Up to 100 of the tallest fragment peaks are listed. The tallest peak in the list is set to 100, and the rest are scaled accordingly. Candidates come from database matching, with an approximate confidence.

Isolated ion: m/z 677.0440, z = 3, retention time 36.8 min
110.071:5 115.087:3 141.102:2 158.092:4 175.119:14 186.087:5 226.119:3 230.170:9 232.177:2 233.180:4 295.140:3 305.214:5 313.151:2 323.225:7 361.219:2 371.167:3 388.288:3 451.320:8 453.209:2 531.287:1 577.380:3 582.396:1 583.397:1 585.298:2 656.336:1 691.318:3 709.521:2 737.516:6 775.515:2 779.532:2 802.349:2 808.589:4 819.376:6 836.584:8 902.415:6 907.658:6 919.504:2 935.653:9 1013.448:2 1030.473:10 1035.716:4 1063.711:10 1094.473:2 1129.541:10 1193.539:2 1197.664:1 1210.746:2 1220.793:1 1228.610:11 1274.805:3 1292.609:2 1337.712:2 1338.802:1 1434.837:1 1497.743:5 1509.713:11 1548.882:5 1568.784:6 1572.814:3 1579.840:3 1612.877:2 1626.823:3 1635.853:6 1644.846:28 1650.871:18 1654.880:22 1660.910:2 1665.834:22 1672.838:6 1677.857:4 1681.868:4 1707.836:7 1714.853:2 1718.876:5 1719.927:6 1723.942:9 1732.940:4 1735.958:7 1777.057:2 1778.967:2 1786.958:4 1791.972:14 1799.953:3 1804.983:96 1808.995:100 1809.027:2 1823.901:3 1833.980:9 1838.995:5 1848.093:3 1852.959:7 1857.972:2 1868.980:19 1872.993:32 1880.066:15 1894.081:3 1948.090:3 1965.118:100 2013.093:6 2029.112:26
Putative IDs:
* [TMTpro]-K[TMTpro]VVQM[Oxidation]QC[Carbamidomethyl]NLER [fairly confident]
PTMs: a TMTpro tag on the N-terminus, a TMTpro tag on K1, oxidation on M5 and carbamidomethylation on C7; Monoisotopic mass: 2028.1105 Da; Mass error: -0.2 ppm; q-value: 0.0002; Precursor neutral mass: 2028.110 Da
Annotation:
m/z 2029.112: precursor
m/z 175.119: y1
m/z 1228.610: y10-CH4SO
m/z 1129.541: y9-CH4SO
m/z 1030.473: y8-CH4SO
m/z 1063.711: b4
m/z 935.653: b3
m/z 836.584: b2
m/z 737.516: b1
m/z 907.658: a3
m/z 902.415: y7-CH4SO
m/z 819.376: y6
m/z 305.214: whole tag
m/z 1548.882: b8-CH4SO
m/z 1035.716: a4
m/z 158.092: y1-NH3
m/z 808.589: a2
m/z 1274.805: b6-CH4SO
m/z 691.318: y5
m/z 1612.877: b8
m/z 709.521: a1
m/z 1210.746: b5
m/z 1292.609: y10
m/z 802.349: y6-NH3
m/z 1094.473: y8
m/z 1193.539: y9
m/z 1434.837: b7-CH4SO
m/z 1338.802: b6
m/z 531.287: y4

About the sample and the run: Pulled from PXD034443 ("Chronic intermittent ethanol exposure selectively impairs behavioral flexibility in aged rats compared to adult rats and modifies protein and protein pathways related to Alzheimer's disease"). Taxon: Rattus norvegicus. Experimental condition: material: hippocampus; time: young adult (8 weeks old at start); tmt mix: ethanol gavage and water gavage rats; fraction: 10. Proteins were digested with trypsin. Instrument of acquisition: Q Exactive HF.